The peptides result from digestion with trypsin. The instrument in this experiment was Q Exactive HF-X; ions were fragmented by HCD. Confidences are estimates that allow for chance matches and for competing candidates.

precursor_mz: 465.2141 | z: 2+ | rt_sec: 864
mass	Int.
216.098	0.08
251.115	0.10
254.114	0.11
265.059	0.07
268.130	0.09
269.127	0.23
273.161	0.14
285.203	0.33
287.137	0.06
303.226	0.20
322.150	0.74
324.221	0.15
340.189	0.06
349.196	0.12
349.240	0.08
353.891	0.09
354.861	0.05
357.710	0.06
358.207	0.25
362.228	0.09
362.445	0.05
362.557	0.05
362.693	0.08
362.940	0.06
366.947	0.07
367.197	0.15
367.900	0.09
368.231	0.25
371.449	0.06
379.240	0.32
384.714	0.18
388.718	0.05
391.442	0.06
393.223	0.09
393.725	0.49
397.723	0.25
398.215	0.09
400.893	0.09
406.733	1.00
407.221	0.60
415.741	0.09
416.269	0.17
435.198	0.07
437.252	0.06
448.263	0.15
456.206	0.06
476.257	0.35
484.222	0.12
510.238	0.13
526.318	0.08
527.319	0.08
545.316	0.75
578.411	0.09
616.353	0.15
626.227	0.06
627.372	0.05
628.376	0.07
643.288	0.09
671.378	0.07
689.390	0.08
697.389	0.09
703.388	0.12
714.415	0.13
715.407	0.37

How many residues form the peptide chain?
Peptide length = 8 residues.

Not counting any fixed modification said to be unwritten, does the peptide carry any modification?
Yes, the peptide carries phosphorylation on S5 and a heavy SILAC label on R8.

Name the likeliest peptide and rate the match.
QSAPS[+79.9663]PTR[+6.0201]
Match confidence: 0.98

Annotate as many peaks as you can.
b(2): 216.098
b(3)-18: 269.127
y(5)-98^2: 273.161
b(3): 287.137
y(5)^2: 322.150
y(3): 379.240
y(4)-98: 448.263
parent-18^2: 456.206
y(5)-98: 545.316
y(6)-98: 616.353
y(5): 643.288
y(7)-98: 703.388

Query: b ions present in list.
b2 and b3.